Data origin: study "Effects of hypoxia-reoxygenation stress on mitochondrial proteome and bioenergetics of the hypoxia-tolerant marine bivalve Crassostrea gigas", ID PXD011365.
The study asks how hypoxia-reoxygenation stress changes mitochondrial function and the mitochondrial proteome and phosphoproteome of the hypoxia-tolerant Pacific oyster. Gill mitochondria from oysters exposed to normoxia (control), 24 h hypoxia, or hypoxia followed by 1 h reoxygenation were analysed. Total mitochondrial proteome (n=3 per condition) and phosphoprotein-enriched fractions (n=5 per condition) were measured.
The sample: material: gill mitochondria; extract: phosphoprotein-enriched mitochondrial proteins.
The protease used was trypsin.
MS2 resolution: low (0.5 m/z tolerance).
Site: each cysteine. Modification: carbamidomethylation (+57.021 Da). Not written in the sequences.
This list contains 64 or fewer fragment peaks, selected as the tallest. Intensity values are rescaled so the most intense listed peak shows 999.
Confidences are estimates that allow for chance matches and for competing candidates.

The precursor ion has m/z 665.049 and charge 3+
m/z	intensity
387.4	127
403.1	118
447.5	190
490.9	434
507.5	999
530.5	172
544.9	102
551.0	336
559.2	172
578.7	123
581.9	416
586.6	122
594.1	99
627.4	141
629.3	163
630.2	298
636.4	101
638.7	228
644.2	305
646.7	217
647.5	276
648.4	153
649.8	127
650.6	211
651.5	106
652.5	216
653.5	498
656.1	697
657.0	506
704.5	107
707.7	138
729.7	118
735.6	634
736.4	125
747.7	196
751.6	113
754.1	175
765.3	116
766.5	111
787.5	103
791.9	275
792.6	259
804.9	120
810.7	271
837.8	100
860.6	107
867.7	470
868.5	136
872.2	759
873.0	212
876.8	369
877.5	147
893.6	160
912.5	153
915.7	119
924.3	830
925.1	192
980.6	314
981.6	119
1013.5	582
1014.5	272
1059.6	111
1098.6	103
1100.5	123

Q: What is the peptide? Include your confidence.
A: KIPVVITAASPEDIQNAVK [99%]

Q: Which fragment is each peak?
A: y9 2+ (507.5); b18 2+ (924.3); y9 (1013.5); b10 2+ (490.9); y17 2+ (876.8); y10 2+ (551.0); b10 (980.6); y9 iso1 (1014.5); b6 (650.6); b9 2+ (447.5); y5 (559.2); b9 (893.6); y10 (1100.5); y11 2+ (586.6); b10 iso1 (981.6); b7 (751.6); b6 iso1 (651.5); y7 (787.5)